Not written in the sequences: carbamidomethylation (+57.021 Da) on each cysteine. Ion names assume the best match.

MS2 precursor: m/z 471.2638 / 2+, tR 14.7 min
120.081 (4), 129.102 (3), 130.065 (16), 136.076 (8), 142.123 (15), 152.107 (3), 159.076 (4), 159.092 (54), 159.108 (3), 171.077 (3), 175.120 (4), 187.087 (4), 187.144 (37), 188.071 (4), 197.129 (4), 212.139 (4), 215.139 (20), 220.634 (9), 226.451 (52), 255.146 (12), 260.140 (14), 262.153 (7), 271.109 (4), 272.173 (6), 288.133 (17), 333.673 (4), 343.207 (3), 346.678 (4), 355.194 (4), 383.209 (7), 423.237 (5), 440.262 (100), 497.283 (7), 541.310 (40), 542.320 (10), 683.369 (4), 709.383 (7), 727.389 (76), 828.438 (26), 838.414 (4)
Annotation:
159.09 immonium W
175.12 y1
187.14 a2
197.13 b2-H2O
215.14 b2
220.63 y4(2+)
255.15 y2-NH3
260.14 internal TW-CO
262.15 y5-H2O(2+)
272.17 y2
288.13 internal TW
343.21 y3
355.19 y6-H2O(2+)
383.21 b3-H2O
423.24 y4-NH3
440.26 y4
541.31 y5
709.38 y6-H2O
727.39 y6
828.44 y7
Ranked matches: {"ITWTPAPR": "99%"}
Molecular formula: C44H68N12O11
Precursor mass error: -0.0 ppm
Backbone bonds with an ion: 7 of 7
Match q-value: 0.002
Taxon: Homo sapiens
Measured neutral mass: 940.513 Da
Termini: one end was not made by the enzyme

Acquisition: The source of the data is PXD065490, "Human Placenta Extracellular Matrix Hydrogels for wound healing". Source species: Homo sapiens. Placental ECM proteins extracted, trypsin digested, C18 desalted; label-free reverse-phase nanoLC (Vanquish Neo) on Orbitrap Exploris 480 with FAIMS Pro. Digestion was done with trypsin. What were the spectra measured on? Orbitrap Exploris 480.